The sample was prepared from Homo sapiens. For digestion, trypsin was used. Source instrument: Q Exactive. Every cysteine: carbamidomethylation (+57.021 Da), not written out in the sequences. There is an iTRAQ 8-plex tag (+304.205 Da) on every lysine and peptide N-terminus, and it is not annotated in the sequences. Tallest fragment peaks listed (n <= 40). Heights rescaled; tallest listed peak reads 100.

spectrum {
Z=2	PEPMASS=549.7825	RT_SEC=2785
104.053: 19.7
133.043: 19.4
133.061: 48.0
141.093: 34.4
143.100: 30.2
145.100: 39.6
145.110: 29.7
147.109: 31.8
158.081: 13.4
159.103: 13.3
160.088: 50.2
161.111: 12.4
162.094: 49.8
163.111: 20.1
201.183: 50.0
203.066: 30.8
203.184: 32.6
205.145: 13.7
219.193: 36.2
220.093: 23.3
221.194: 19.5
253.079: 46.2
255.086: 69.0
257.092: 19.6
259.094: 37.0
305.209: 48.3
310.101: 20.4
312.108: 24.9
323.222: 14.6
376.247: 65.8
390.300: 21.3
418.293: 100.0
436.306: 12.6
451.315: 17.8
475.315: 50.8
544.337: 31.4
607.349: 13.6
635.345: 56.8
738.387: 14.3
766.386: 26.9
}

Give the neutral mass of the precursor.
1097.550 Da [(m/z − 1.00728) × 2].

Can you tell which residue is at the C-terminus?
Asparagine, written N.

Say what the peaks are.
Imm-M = 104.05; Imm-C(cam) = 133.04; y1 = 133.06; y2-17 = 203.07; y2 = 220.09; cleaved tag = 305.21; b1 = 376.25; b2 = 475.32; a3 = 607.35; b3 = 635.35; a4 = 738.39; b4 = 766.39

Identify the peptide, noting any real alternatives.
AVCMLSN 0.98

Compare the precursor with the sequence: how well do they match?
The computed m/z is 549.7831; the error is therefore -1.1 ppm.

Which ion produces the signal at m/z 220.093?
The peak at m/z 220.093 is the ion y2, which here means the last 2 residues (SN), charge 1+.

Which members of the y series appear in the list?
y1 and y2.

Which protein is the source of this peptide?
Tubulin alpha-1A chain (TUBA1A, Q71U36), residues 374 to 380; number of other genes with the same peptide: 6.